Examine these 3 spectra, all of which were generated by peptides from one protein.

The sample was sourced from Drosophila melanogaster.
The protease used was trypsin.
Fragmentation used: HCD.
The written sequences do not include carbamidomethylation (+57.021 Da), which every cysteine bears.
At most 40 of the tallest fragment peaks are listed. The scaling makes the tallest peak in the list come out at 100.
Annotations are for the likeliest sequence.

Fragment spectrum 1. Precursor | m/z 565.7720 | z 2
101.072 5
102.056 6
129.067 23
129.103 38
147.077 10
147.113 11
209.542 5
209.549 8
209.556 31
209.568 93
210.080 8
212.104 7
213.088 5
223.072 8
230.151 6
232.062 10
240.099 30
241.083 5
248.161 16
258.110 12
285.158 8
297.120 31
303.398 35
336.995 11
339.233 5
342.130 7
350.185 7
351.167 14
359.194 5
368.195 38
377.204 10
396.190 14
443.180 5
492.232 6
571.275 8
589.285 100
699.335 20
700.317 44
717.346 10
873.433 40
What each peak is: {"y5": 589.285, "y6-NH3": 700.317, "y8": 873.433, "y1-H2O": 129.103, "b3-H2O": 297.120, "b2-H2O": 240.099, "y6-H2O": 699.335, "y2": 248.161, "b4-H2O": 396.190, "b2": 258.110, "y1": 147.113, "y6": 717.346, "y3": 377.204, "internal QGV": 285.158, "y5-H2O": 571.275, "internal PDE": 342.130, "a1": 102.056, "y2-H2O": 230.151, "y4": 492.232, "Q immonium": 101.072, "y3-H2O": 359.194, "b2-NH3": 241.083, "internal PD": 213.088, "internal PDET": 443.180}
Peptide: EQGVQPDETK
Reliability: almost certain
Other possibilities: n/a

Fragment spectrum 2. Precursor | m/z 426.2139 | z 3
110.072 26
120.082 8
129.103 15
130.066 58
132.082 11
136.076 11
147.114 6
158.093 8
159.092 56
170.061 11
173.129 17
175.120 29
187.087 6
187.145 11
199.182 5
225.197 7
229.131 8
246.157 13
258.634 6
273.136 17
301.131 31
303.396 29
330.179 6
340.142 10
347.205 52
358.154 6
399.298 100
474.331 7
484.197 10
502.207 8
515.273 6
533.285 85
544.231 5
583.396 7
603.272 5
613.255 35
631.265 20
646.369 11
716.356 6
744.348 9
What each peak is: {"y4": 533.285, "W immonium": 159.092, "y3": 347.205, "b5-H2O": 613.255, "b2": 301.131, "y1": 175.120, "H immonium": 110.072, "b5": 631.265, "a2": 273.136, "y2": 246.157, "y5": 646.369, "Y immonium": 136.076, "b3-H2O": 340.142, "b6": 744.348, "y1-NH3": 158.093, "y2-NH3": 229.131, "b3": 358.154, "y4-H2O": 515.273, "y3-NH3": 330.179, "a6": 716.356, "y4-NH3 2+": 258.634, "a5": 603.272, "b4": 544.231}
Peptide: HYGWSLWTAR
Reliability: almost certain
Other possibilities: n/a

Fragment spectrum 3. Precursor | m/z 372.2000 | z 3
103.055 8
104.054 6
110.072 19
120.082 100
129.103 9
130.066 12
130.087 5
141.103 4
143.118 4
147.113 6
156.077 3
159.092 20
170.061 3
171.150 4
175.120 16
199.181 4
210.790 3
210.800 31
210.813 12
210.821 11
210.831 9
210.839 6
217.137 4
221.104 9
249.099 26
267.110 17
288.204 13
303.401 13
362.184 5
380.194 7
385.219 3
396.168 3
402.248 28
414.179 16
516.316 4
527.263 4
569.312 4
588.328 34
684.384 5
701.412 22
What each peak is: {"F immonium": 120.082, "y4": 588.328, "y3": 402.248, "internal EH-H2O": 249.099, "y5": 701.412, "W immonium": 159.092, "H immonium": 110.072, "internal EH": 267.110, "y1": 175.120, "b3": 414.179, "y2": 288.204, "internal EHI": 380.194, "internal EHI-H2O": 362.184, "y5-NH3": 684.384, "b4": 527.263, "b3-H2O": 396.168, "y3-NH3": 385.219}
Peptide: FEHIWNLR
Reliability: almost certain
Other possibilities: n/a

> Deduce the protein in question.
Sulfite oxidase, mitochondrial (shop, Q9VWP4).

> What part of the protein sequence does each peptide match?
EQGVQPDETK (327-336), HYGWSLWTAR (511-520), FEHIWNLR (551-558).

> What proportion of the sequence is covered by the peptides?
28/573 residues (5%).